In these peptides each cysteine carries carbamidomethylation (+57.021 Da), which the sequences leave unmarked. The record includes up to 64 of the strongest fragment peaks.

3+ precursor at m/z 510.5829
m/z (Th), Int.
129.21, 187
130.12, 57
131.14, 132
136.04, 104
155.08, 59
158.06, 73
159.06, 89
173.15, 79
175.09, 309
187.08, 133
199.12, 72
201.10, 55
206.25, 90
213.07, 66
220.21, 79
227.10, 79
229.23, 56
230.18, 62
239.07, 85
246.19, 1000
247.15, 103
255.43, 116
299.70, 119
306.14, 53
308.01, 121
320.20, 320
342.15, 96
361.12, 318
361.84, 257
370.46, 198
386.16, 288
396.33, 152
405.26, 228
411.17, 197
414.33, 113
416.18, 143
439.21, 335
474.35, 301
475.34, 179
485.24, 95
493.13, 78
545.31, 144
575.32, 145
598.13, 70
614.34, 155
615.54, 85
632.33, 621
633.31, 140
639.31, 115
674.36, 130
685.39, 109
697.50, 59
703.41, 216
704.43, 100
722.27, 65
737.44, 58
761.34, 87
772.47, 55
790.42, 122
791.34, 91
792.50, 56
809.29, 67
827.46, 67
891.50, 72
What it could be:
1) PGFHAETSAGTIDAR: 99%
Modified residues: none
Formula: C65H100N20O23
Theoretical neutral mass: 1528.7270 Da
Precursor error: -0.1 ppm
Cleavages seen: 11 of 14
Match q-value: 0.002
Precursor neutral mass: 1528.727 Da
Fragment ions:
155.08	b2
158.06	y1-NH3
175.09	y1
220.21	b4 2+
246.19	y2
320.20	b6 2+
361.12	y3
361.84	b7-H2O 2+
405.26	b8-H2O 2+
414.33	b8 2+
439.21	b4
474.35	y4
575.32	y5
614.34	y6-H2O
632.33	y6
633.31	y6 iso1
639.31	b6
685.39	y7-H2O
703.41	y7
704.43	y7 iso1
722.27	b7-H2O
772.47	y8-H2O
790.42	y8
809.29	b8-H2O
827.46	b8
891.50	y9

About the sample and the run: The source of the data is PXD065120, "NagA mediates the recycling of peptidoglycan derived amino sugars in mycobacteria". Sample: Mycolicibacterium smegmatis. Recorded for this sample: material: whole cells; medium: Middlebrook 7H9; time: mid-exponential phase (OD600 0.8); genotype: wild type. The proteins underwent trypsin digestion. The data come from Orbitrap Fusion. Fragment m/z values are accurate only to about 0.5.